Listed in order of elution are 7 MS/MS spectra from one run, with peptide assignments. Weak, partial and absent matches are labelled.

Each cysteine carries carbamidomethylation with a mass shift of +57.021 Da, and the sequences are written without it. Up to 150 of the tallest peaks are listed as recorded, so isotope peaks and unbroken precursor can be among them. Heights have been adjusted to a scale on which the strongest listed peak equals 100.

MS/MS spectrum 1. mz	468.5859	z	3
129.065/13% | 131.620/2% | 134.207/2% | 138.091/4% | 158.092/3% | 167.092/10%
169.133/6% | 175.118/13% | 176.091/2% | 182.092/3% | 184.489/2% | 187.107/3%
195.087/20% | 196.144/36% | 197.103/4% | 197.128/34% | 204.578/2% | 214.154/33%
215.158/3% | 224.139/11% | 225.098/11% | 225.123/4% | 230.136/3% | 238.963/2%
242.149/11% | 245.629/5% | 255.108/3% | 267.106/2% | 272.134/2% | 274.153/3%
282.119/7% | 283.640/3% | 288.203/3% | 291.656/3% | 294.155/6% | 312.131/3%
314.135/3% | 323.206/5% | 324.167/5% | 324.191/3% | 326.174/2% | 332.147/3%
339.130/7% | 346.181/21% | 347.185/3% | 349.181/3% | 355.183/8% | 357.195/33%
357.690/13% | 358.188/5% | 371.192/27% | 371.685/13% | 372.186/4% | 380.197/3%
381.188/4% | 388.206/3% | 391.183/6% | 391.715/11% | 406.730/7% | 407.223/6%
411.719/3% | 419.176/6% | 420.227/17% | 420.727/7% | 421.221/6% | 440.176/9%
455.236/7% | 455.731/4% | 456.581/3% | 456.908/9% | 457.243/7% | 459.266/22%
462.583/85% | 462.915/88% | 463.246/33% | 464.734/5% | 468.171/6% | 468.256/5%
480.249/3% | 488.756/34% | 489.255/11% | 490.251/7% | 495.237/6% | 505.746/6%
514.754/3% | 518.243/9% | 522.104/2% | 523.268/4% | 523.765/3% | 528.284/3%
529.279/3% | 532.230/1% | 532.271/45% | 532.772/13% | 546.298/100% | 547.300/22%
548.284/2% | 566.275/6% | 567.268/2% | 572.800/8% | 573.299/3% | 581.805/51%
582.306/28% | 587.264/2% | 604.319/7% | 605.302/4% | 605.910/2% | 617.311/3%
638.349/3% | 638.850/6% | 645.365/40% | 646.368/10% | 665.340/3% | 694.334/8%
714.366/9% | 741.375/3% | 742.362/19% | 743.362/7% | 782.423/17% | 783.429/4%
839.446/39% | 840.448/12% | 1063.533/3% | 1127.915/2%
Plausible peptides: {"QIVSHGHVSIGNR": "99%"}
Monoisotopic mass: 1402.7429 Da | Residues whose order the peaks leave open: G11-N12
Fragment annotation: y5 546.298; p-17^3 462.915; p-18^3 462.583; y11^2 581.805; y10^2 532.271; y6 645.365; y8 839.446; y9^2 488.756; a2 214.154; p-17^3 13C 463.246; y11^2 13C 582.306; b7-18^2 371.192; y4 459.266; y5 13C 547.300; y3 346.181; internal-HG 195.087; b7-17 742.362; y8^2 420.227; y7 782.423; y1 175.118; b7-17^2 371.685; y10^2 13C 532.772; y8 13C 840.448; b2-18 224.139; internal-SH 225.098; y7^2 391.715; b2 242.149; y9^2 13C 489.255; y6 13C 646.368; internal-HG-28 167.092; y11-18^2 572.800; y10^3 355.183; b7-17 13C 743.362; b6-18 604.319; y8^2 13C 420.727; internal-SHG 282.119; internal-SHGH 419.176; internal-GHV 294.155; b8-17^2 421.221; b3-18 323.206; internal-VSH 324.167; b9-17^2 464.734; y7 13C 783.429; b6-17 605.302; internal-VSHG 381.188; internal-SH-28 197.103; b2-17 225.123; internal-SIGN 372.186; y10-18^2 523.268; y10-18^2 13C 523.765; y12^2 638.349; internal-VS 187.107; b3-17 324.191; b7^2 380.197; y5-18 528.284; y11^3 388.206; y3 13C 347.185; a2 13C 215.158; y1-17 158.092; b5-18^2 274.153; y10 1063.533; b7-18 741.375; y11-18^2 13C 573.299; internal-HGH 332.147; y4^2 230.136; b5-17 548.284; y2-17 272.134

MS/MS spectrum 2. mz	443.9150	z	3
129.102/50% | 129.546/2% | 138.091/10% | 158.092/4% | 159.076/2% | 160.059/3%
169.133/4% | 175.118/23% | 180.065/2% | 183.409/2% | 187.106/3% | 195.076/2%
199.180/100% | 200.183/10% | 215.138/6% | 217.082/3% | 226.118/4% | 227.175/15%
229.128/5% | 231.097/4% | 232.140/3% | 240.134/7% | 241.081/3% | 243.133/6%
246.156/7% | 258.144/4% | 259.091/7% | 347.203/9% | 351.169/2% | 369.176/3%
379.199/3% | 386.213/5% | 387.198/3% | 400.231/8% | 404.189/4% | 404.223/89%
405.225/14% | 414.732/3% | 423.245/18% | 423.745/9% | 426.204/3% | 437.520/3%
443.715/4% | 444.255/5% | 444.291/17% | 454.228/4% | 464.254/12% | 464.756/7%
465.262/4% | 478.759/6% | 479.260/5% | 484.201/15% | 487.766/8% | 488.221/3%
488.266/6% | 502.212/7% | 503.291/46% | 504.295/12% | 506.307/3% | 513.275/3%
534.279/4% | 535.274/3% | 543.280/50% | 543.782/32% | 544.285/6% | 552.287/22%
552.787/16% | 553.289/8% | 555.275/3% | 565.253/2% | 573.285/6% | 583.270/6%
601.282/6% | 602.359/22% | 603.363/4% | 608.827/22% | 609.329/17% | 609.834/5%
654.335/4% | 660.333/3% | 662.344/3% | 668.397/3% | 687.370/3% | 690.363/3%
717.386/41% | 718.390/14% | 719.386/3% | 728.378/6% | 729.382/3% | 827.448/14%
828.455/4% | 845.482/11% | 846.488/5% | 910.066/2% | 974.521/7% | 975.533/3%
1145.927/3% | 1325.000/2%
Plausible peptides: {"LIEEKDVVGTAR": "99%"}
Monoisotopic mass: 1328.7300 Da | Residues whose order the peaks leave open: none
Fragment annotation: a2 199.180; y4 404.223; y10-18^2 543.280; y5 503.291; y7 717.386; y10-18^2 13C 543.782; y1 175.118; y10^2 552.287; y6 602.359; y11^2 608.827; y8^2 423.245; y11^2 13C 609.329; y10^2 13C 552.787; b2 227.175; y7 13C 718.390; b7 827.448; y4 13C 405.225; y5 13C 504.295; y8 845.482; a2 13C 200.183; y3 347.203; y8^2 13C 423.745; y10^2 13C2 553.289; y9^2 487.766; internal-EE 259.091; internal-EEKD 502.212; y2 246.156; internal-EK-18 240.134; y9 974.521; b6 728.378; internal-IE 243.133; y9-18^2 478.759; y10-18^2 13C2 544.285; internal-IE-28 215.138; y9^2 13C 488.266; y8 13C 846.488; y2-17 229.128; y9-18^2 13C 479.260; y4-18 386.213; y11^2 13C2 609.834; b10-17^2 534.279; b7 13C 828.455; y6 13C 603.363; y1-17 158.092; internal-EK 258.144; internal-EE-28 231.097; y4-17 387.198; b6 13C 729.382; internal-EE-18 241.081; y9 13C 975.533; y8-17^2 414.732; internal-GT 159.076

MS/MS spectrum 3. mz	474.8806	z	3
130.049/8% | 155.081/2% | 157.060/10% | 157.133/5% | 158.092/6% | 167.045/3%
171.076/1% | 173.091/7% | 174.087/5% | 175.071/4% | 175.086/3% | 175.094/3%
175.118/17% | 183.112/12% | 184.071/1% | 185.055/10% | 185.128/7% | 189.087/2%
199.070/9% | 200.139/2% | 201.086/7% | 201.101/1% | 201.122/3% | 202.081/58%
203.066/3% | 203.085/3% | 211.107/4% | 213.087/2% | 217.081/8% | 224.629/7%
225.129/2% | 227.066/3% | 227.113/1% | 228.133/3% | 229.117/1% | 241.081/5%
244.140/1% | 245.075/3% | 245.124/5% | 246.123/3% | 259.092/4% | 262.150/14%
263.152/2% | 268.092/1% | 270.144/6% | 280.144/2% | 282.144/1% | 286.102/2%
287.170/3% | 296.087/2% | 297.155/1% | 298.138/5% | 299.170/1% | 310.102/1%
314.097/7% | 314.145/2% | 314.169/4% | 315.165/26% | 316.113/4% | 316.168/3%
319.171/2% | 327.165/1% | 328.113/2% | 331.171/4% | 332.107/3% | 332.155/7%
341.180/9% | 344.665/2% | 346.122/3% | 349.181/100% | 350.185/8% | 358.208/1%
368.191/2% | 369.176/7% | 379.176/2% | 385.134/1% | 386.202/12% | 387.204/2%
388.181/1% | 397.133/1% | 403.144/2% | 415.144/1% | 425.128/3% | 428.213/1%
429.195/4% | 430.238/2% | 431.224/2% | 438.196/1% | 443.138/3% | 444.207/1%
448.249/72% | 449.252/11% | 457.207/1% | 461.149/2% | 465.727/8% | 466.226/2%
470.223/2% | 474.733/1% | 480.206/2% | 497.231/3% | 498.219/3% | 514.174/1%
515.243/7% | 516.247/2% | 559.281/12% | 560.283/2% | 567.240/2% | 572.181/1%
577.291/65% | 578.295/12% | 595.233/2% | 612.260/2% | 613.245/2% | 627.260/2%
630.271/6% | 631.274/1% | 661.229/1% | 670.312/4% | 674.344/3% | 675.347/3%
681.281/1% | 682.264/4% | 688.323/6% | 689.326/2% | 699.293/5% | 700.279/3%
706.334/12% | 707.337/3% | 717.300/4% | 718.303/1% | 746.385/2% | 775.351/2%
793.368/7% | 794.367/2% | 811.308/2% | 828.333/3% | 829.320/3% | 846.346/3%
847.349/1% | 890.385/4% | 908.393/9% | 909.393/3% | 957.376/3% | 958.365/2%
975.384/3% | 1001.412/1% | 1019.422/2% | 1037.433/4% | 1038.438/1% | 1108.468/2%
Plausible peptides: {"SNLAEDSEEVSSR": "99%"}
Monoisotopic mass: 1421.6270 Da | Residues whose order the peaks leave open: S1-N2
Fragment annotation: y3 349.181; y4 448.249; y5 577.291; b2 202.081; b3 315.165; y1 175.118; y2 262.150; b4 386.202; y5 13C 578.295; y5-18 559.281; y6 706.334; y4 13C 449.252; internal-SS-18 157.060; b2-17 185.055; internal-SE-18 199.070; y8 908.393; y3 13C 350.185; internal-SE 217.081; y4^2 224.629; b4-17 369.176; internal-LA 185.128; b5 515.243; internal-AE-28 173.091; internal-AE 201.086; internal-EDS-18 314.097; y7 793.368; y3-17 332.155; b6 630.271; y6-18 688.323; y1-17 158.092; internal-EE-18 241.081; internal-LA-28 157.133; y2-17 245.124; b7-18 699.293; a2 174.087; b3-17 298.138; internal-AED 316.113; internal-LAED 429.195; internal-SS 175.071; b7 717.300; y9 1037.433; internal-EE 259.092; internal-LAE 314.169; internal-EV-18 211.107; y3-18 331.171; y8-18 890.385; y8 13C 909.393; b3 13C 316.168; internal-EV-28 201.122; internal-SEE 346.122; internal-EDS 332.107; b7-17 700.279; internal-DS 203.066; b9 975.384; internal-ED 245.075; b8-18 828.333; a3 287.170; b8 846.346; b2 13C 203.085; internal-NL 228.133; b9-18 957.376; y6 13C 707.337; b8-17 829.320; y3^2 175.094; b5-17 498.219; internal-ED-18 227.066; b5-18 497.231; internal-NL-28 200.139; y4-18 430.238; internal-SE-28 189.087; y6-18^2 344.665; y9-18 1019.422; y10 1108.468; y5-18 13C 560.283; b4 13C 387.204; y4-17 431.224; internal-SEE-18 328.113; y5-18^2 280.144; internal-AEDS 403.144; y7-18 775.351; b6-18 612.260; y6-18 13C 689.326; b4-18 368.191; y7 13C 794.367; b6-17 613.245; y2 13C 263.152; internal-EDSE 461.149; y4^2 13C 225.129; b5 13C 516.247; b9-17 958.365; b3-18 297.155; b6 13C 631.274; y2-18 244.140; y7-18^2 388.181; internal-NLAE 428.213; b8 13C 847.349; b2-18 184.071; a4 358.208; b7 13C 718.303; y9 13C 1038.438; internal-NLA 299.170; internal-EV 229.117

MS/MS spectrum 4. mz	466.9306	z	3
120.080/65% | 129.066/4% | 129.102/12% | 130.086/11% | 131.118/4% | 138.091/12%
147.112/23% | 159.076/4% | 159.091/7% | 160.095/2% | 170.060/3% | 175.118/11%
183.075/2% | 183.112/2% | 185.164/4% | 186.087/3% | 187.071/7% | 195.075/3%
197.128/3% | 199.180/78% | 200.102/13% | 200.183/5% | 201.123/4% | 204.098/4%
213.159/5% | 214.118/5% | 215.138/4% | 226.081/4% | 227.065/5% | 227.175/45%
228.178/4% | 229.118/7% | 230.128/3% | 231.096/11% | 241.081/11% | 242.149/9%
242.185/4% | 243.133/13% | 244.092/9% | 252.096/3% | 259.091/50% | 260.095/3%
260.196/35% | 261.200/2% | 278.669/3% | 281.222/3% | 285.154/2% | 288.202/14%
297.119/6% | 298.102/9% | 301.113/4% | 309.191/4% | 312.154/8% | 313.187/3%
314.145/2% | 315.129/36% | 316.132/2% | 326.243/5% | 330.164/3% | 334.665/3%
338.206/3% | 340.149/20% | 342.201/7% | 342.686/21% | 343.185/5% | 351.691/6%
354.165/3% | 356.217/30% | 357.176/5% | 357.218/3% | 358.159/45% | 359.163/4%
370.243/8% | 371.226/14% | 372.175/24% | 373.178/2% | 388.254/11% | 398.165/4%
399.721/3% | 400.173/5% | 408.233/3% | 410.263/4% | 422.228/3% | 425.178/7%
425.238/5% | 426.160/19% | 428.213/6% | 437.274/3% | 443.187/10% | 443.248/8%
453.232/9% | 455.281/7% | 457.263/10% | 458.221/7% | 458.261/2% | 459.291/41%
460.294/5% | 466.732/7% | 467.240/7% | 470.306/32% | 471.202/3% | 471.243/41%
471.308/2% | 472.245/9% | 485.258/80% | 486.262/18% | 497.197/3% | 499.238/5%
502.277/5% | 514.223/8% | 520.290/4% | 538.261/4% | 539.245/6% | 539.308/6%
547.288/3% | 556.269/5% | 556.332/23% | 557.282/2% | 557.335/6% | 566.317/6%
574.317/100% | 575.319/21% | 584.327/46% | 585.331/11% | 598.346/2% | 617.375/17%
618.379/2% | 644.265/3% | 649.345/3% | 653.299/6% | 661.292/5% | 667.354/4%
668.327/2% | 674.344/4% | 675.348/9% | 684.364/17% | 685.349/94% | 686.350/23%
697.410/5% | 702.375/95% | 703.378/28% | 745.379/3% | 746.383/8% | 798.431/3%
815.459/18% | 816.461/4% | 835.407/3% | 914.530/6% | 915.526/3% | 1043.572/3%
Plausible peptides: {"LIEEVIQDAQLK": "99%"}
Monoisotopic mass: 1397.7766 Da | Residues whose order the peaks leave open: none
Fragment annotation: y5 574.317; y6 702.375; y6-17 685.349; b4 485.258; a2 199.180; internal-EE 259.091; b5 584.327; internal-EEV 358.159; b2 227.175; internal-IEEV 471.243; y4 459.291; internal-QDA 315.129; y2 260.196; b3 356.217; y6 13C 703.378; internal-IEE 372.175; y6-17 13C 686.350; y1 147.112; a5 556.332; y5 13C 575.319; y6-18^2 342.686; internal-EEV-18 340.149; y7 815.459; b4 13C 486.262; y6-18 684.364; y3-17 371.226; internal-IE 243.133; internal-AQ 200.102; y1-18 129.102; internal-EE-18 241.081; internal-EE-28 231.096; b5 13C 585.331; y1-17 130.086; y3 388.254; internal-QDAQ 443.187; a4 457.263; internal-IEEV 13C 472.245; internal-QD 244.092; internal-IQ 242.149; y3-18 370.243; internal-DA 187.071; internal-EVI 342.201; internal-EV 229.118; y8 914.530; internal-IQDA 428.213; b5-18 566.317; y6^2 351.691; a5 13C 557.335; internal-IQD 357.176; y6-18^2 13C 343.185; internal-VI 213.159; b6 697.410; a2 13C 200.183; y4 13C 460.294; y2-18 242.185; internal-EEV 13C 359.163; y7 13C 816.461; internal-DA-28 159.076; b2 13C 228.178; internal-EV-28 201.123; internal-IE-28 215.138; internal-VI-28 185.164; y7^2 408.233; y9 1043.572; y7-17 798.431; internal-AQL 313.187; b3 13C 357.218; y8 13C 915.526; internal-IEE-18 354.165; internal-EE 13C 260.095; b3-18 338.206; y7-17^2 399.721; internal-IEE 13C 373.178; internal-QDA 13C 316.132; y2 13C 261.200

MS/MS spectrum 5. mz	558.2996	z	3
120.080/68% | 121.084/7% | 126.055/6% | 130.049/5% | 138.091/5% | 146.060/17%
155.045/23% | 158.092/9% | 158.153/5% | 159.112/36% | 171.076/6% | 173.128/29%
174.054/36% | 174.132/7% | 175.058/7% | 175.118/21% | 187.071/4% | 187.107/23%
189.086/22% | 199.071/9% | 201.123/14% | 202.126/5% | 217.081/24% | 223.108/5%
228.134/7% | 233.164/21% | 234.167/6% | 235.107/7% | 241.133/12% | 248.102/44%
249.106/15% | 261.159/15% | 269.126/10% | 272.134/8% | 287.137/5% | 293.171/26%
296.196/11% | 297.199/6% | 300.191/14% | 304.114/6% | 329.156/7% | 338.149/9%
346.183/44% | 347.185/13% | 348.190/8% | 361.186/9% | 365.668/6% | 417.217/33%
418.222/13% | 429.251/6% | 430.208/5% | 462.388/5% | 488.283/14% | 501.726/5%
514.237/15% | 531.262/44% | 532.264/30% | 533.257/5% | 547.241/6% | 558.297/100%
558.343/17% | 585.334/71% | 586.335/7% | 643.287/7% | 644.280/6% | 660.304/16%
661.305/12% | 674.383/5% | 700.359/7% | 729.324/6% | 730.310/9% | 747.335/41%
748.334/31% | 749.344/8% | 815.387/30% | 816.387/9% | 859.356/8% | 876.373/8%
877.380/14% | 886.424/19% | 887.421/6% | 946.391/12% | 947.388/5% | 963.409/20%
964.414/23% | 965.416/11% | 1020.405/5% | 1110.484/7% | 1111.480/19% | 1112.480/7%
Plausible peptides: {"SVLFLNLADDPAIER": "99%"}
Monoisotopic mass: 1671.8832 Da | Residues whose order the peaks leave open: S1-V2, F4-N6, A12-E14
Fragment annotation: p^3 558.297; y5 585.334; Imm-F 120.080; a2 159.112; y7 815.387; y5^2 293.171; b2 187.107; y1 175.118; y8 886.424; b3 300.191; y4 488.283; y1-17 158.092; y7 13C 816.387; y6 700.359; y5 13C 586.335; Imm-F 13C 121.084; b4-18 429.251; y8 13C 887.421; b6 674.383; y2-17 287.137

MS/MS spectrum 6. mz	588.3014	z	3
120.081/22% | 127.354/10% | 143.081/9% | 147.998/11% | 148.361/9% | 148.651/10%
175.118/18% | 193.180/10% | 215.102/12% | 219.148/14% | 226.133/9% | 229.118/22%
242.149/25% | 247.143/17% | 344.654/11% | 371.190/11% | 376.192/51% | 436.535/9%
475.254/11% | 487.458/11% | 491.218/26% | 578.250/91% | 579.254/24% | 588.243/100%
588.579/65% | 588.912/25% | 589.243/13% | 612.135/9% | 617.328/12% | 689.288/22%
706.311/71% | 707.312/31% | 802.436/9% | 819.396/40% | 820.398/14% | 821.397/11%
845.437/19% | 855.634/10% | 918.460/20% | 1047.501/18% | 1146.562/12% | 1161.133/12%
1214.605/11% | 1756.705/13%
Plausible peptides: {"AAIDVFVEVLQSDGGSR": "99%"}
Monoisotopic mass: 1761.8897 Da | Residues whose order the peaks leave open: I3-D4, V5-F6, G14-S16
Fragment annotation: y6 578.250; y7 706.311; y4 376.192; y8 819.396; y7 13C 707.312; y5 491.218; internal-LQ 242.149; y6 13C 579.254; Imm-F 120.081; y7-17 689.288; internal-ID 229.118; y9 918.460; b8 845.437; y1 175.118; y10 1047.501; internal-VF 247.143; internal-VF-28 219.148; y8 13C 820.398; internal-DV 215.102; y11 1146.562; b6 617.328; internal-IDVF 475.254; y7-18^2 344.654; b4 371.190; y8 13C2 821.397; b2 143.081

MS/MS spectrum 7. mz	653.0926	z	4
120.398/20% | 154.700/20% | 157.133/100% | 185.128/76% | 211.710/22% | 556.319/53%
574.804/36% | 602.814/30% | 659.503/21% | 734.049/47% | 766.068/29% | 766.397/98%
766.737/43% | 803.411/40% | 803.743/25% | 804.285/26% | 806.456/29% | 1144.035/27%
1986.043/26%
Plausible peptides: {"ALEPGTYHVHTQLNIEHIGPGLGR": "60%"}
Fragment annotation: a2 157.133; b2 185.128; y6 556.319; y21^4 574.804; y8 806.456; y21^3 766.068

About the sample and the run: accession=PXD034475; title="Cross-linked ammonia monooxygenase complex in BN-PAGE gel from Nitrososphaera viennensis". Sample source (organism): Nitrososphaera viennensis EN76. The study investigates the subunit composition and structure of the archaeal ammonia monooxygenase (AMO) complex. This dataset holds the in-gel DSSO cross-linking of the AMO band cut from a blue-native PAGE gel of Nitrososphaera viennensis membrane extracts, one sample measured with and without FAIMS at several compensation voltages. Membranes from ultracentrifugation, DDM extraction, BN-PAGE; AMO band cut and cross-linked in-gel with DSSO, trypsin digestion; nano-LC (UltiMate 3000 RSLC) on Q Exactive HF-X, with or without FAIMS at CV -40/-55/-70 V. Sample details: strain: EN76; material: membrane protein complex (ammonia monooxygenase band); treatment: DSSO cross-linking; medium: freshwater medium with ammonium chloride and pyruvate, continuous culture; extract: DDM membrane extract, BN-PAGE band 7. Peptides were produced with trypsin as the protease. The method of fragmentation was HCD.